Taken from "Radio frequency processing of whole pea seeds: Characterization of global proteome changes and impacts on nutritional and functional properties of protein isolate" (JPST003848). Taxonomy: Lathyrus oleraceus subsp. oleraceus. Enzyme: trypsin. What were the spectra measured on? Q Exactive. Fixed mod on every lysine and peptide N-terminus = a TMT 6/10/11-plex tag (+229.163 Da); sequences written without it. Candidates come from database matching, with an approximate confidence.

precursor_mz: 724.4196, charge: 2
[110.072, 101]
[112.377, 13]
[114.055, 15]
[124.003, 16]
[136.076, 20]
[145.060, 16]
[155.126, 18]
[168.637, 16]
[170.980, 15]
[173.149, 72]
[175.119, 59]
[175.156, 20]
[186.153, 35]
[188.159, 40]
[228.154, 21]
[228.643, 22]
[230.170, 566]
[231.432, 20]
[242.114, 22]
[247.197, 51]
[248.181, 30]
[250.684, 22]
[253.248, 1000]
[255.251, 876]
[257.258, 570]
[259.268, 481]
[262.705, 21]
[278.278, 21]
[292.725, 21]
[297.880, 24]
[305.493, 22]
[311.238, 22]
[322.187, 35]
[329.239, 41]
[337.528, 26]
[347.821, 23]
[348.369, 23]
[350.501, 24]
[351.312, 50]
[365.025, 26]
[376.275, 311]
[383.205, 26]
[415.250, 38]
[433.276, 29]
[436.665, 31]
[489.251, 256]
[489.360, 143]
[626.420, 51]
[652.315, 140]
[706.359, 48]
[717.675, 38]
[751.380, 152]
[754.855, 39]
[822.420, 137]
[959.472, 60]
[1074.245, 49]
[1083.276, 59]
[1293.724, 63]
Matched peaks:
230.170,cleaved tag
376.275,y1
489.251,b3
751.380,b5
489.360,y2
652.315,b4
822.420,b6
110.072,imm H
959.472,b7
626.420,y3
322.187,internal-AHI
136.076,imm Y
First choice: SGDYVAHIK [confident, 99%]
Molecular formula: C60[13C]8H108N14[15N]2O18
Precursor error: +0.7 ppm
Explained intensity: 32%
Bonds covered: 6 of 8
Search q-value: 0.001
Source protein: ERBB-3 BINDING PROTEIN 1 (KIW84_056729, A0A9D4X406)
Residues: 308-316
Species: Pisum sativum
Measured neutral mass: 1446.825 Da